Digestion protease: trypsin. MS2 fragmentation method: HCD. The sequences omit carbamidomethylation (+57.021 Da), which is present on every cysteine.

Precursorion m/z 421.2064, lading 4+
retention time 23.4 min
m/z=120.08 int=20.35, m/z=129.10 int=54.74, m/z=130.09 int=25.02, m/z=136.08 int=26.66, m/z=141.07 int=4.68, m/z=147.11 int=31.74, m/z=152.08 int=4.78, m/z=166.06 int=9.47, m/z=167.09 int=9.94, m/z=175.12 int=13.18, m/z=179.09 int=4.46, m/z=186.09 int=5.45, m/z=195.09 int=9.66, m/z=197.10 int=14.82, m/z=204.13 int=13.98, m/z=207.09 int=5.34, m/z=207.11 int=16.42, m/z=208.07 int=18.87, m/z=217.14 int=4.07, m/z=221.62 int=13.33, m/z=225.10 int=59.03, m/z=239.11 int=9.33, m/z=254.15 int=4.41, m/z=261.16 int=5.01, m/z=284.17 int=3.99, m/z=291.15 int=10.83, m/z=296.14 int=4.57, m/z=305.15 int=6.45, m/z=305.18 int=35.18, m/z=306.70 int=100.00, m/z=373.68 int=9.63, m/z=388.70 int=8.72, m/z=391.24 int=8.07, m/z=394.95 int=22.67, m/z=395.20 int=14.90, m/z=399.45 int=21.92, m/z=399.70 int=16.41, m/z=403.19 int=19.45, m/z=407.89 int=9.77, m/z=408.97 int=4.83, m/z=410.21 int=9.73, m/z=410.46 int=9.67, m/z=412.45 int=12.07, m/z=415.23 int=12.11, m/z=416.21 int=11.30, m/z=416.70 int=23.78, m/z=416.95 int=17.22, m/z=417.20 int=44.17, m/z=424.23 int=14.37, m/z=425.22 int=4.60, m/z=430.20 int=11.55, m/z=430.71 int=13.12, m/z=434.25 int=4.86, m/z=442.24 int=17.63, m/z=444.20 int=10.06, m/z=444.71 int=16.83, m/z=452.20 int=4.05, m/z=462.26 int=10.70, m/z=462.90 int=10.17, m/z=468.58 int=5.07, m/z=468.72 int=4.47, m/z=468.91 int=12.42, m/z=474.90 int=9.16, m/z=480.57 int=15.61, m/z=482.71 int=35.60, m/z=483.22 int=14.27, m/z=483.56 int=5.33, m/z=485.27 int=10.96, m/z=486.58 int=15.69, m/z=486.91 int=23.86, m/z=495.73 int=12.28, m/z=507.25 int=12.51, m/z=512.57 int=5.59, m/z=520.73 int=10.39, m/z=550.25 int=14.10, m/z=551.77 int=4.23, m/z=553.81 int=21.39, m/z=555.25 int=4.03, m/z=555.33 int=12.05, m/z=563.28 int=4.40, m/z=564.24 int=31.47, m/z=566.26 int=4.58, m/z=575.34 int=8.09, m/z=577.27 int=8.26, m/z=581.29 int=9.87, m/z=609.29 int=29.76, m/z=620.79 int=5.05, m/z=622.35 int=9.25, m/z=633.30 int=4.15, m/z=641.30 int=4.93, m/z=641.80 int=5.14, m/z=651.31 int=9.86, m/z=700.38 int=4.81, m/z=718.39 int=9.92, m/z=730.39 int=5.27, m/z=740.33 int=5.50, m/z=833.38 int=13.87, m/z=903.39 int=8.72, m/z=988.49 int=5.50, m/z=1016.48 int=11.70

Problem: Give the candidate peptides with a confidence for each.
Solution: SHWREHMYIHTGK 99%

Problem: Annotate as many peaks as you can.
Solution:
225.10,b2
129.10,y1-H2O
417.20,b6++
482.71,b7++
305.18,y3
147.11,y1
564.24,b8++
609.29,int. HWRE
136.08,imm(Y)
130.09,y1-NH3
486.91,y11+++ M+1
416.70,prec-H2O++++
399.45,y12++++
442.24,y4
416.95,prec-NH3++++
399.70,y12++++ M+1
486.58,y11+++
197.10,a2
424.23,y4-H2O
550.25,b4-NH3
204.13,y2
833.38,b6
221.62,y4++
555.33,y5
718.39,y6
512.57,b12+++
207.09,b2-H2O
620.79,b9++
700.38,y6-H2O
425.22,y7++
296.14,int. HTG
555.25,b8-H2O++